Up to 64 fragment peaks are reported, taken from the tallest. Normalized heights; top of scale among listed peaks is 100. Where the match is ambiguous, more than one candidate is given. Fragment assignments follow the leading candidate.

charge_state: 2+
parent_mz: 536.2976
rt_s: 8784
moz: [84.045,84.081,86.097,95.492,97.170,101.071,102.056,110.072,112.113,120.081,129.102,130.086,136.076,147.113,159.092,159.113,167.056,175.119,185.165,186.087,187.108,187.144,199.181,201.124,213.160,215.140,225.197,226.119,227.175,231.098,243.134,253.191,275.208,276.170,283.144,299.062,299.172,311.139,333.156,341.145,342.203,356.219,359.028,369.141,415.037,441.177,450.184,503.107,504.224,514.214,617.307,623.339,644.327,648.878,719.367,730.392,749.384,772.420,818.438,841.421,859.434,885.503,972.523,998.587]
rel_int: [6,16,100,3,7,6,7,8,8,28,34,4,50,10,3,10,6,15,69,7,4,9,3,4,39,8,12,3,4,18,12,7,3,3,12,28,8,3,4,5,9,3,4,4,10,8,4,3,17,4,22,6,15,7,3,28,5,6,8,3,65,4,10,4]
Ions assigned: 84.045 is immonium E-H2O, 86.097 is immonium L/I, 102.056 is immonium E, 175.119 is y1, 185.165 is a2, 199.181 is internal-LI-CO, 213.160 is b2, 215.140 is internal-LE-CO, 227.175 is internal-LI, 243.134 is internal-LE, 276.170 is y2, 342.203 is b3, 356.219 is internal-LEL, 504.224 is y3, 617.307 is y4, 730.392 is y5, 841.421 is y6-H2O, 859.434 is y6, 972.523 is y7
Plausible peptides:
1. VLELIC[Nethylmaleimide]TR	confident, 99%
PTMs: N-ethylmaleimide on C6
Elemental formula: C47H82N12O14S
Precursor mass error: +1.1 ppm
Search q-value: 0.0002
Observed mass: 1070.581 Da
Residues whose order the peaks leave open: none
Likely interfering peptide: YFANLLIKPPDSTK (3+), giving 147.113 is y1, 311.139 is b2, 644.327 is y6, 772.420 is y7, 885.503 is y8, 998.587 is y9

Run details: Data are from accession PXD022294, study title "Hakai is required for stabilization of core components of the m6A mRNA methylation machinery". Sample organism: Drosophila melanogaster. Sample conditions: strain: S2R+; material: cells; genotype: control knockdown (lacZ dsRNA). Cleaved with trypsin. Instrument used: Q Exactive Plus. Fragmentation used: HCD.